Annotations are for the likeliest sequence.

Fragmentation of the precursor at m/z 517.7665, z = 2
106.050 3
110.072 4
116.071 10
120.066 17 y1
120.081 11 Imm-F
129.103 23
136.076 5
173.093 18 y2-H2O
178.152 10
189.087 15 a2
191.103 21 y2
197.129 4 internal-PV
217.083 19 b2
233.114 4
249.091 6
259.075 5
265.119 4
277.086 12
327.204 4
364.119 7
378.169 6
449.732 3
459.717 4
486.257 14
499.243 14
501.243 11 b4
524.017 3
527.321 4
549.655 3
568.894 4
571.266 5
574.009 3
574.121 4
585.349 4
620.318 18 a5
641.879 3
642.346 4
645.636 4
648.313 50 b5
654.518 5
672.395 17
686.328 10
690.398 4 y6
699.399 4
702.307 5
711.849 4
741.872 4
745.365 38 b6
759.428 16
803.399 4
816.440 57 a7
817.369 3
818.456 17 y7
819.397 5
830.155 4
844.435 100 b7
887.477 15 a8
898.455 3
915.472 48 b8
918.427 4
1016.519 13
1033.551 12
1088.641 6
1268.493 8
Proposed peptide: SEQRFPVAT
Reliability: firm
Modified residues: none; Formula: C45H71N13O15; Precursor mass error: -0.8 ppm; Intensity explained: 60%; Protein match: Telomere-associated protein RIF1 (RIF1, Q5UIP0); Species: Homo sapiens; Observed mass: 1033.518 Da; Order not shown by the fragments: S1-E2

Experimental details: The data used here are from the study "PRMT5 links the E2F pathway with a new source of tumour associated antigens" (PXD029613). The sample was taken from Homo sapiens. Which protease was used? None; the peptides were measured undigested. Instrument of acquisition: Orbitrap Fusion Lumos.